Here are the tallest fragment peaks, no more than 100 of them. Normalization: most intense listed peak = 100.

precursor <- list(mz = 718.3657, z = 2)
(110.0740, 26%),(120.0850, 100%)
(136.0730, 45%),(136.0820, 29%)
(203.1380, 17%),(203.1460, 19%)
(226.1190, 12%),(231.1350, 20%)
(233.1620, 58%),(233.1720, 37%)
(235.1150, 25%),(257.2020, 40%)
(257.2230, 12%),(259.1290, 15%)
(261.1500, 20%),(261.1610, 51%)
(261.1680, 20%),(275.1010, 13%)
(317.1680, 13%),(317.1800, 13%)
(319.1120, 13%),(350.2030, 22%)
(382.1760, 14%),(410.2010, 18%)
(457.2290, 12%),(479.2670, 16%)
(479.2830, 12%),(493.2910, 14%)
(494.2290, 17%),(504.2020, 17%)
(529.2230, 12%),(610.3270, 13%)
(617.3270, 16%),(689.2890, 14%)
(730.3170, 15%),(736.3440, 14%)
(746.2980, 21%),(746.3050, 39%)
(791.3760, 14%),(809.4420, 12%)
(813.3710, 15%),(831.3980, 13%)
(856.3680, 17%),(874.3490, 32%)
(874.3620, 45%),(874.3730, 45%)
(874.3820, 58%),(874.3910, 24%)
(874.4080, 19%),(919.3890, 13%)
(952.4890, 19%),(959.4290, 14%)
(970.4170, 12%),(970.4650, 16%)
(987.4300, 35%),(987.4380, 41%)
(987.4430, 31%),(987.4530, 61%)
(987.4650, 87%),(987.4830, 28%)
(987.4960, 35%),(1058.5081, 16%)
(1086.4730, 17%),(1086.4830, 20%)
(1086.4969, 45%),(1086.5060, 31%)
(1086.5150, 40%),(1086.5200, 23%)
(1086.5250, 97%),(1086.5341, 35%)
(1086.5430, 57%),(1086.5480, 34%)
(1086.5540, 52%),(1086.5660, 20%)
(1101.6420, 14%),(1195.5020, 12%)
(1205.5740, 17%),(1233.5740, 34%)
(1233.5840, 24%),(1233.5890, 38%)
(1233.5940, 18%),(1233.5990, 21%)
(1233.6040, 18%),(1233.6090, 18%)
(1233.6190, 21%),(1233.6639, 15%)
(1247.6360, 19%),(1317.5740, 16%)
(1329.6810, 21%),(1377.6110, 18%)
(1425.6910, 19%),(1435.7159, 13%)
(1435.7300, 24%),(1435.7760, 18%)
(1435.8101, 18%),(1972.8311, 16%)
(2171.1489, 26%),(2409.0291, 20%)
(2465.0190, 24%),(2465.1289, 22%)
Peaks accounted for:
  203.1380 y2 +LA
  350.2030 y3 +F
  689.2890 b6
  746.3050 b7 +G
  874.3730 b8 +Q
  987.4530 b9 +L
  494.2290 b9^2
  1086.5250 b10 +V
  1233.5940 b11 +F
  856.3680 b8-H2O
  970.4170 b9-NH3
  1435.7159 precursor
Peptide: KEMDNAGQLVFLA - 0.90
Chemical formula: C63H102N16O20S | Monoisotopic mass: 1434.7177 Da | Error: -0.6 ppm | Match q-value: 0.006 | Protein: Palmitoyl-protein thioesterase 1 (PPT1, P50897) | Protein's organism: Homo sapiens | Observed mass: 1434.717 Da

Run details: Sample: Homo sapiens. Conditions of this sample: run type: fraction series; strain: IHW09090; material: HLA-homozygous B lymphoblastoid cells; medium: RPMI with 15% fetal bovine serum and sodium pyruvate; extract: HLA-DQ-bound peptides (SPVL3 antibody affinity eluate); fraction: RP-HPLC fraction 23. Enzyme: none (no digestion step). Measurements were performed with TripleTOF 5600 as the instrument.